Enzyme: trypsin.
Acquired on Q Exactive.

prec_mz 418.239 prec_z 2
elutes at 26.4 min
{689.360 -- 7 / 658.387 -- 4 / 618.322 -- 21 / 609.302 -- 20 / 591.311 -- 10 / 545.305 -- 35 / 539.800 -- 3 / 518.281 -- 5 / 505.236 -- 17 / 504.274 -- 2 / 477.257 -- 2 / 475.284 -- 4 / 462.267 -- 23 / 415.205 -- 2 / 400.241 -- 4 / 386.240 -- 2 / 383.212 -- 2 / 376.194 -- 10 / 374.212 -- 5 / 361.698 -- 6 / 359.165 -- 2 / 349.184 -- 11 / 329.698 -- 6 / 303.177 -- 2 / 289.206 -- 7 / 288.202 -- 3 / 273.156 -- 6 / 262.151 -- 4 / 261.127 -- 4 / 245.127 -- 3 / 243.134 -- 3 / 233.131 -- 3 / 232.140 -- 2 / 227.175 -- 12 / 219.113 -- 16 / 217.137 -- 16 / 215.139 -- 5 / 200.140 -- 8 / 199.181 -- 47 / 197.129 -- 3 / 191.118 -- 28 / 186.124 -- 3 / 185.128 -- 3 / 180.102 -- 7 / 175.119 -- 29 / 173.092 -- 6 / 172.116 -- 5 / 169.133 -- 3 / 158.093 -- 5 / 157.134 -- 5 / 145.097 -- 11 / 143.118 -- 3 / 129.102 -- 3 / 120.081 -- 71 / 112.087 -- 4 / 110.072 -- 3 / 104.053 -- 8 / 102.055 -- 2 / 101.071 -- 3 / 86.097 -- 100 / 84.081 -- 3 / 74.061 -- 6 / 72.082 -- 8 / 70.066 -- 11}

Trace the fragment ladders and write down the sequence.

Precursor m/z 418.239, charge 2+, neutral mass 834.463 Da.

Here is the y series, read from the C-terminus and starting from water plus a proton (19.018):
y1 175.119: +156.101 = R
y2 262.151: +87.032 = S
y3 349.184: +87.033 = S
y4 462.267: +113.083 = L/I
y5 609.302: +147.035 = M(+15.99)
Between the last y ion and the whole peptide (MH+): 226.17 = tentatively L/I + L/I

b series, read from the N-terminus, starting from a proton (1.007):
b2 227.175: +226.168 = tentatively L/I + L/I
b3 374.212: +147.037 = M(+15.99)

Combined: [gap 226.168]M[+15.9949]LSSR. These steps give only the mass of each gap. Each L may be isoleucine.

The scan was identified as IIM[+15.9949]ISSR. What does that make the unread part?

226.168: II, 226.168 by calculation
Total: 834.463 Da calculated, 834.463 Da from the precursor.

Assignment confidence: confident, 99%
Matched peaks:
175.119  y1
262.151  y2
349.184  y3
462.267  y4
609.302  y5
361.698  y6 2+
227.175  b2
374.212  b3
158.093  y1-NH3
245.127  y2-NH3
545.305  y5-CH4SO
658.387  y6-CH4SO
329.698  y6-CH4SO 2+
199.181  a2
386.240  precursor-CH4SO 2+
233.131  internal-IM[+15.9949]-CO
261.127  internal-IM[+15.9949]
86.097  immonium L/I
104.053  immonium M
112.087  immonium R-NH3
Looks chimeric with: FALENSR (2+, m/z 418.72): b2 219.113, y3 376.194, y4 505.236, y5 618.322, y6 689.360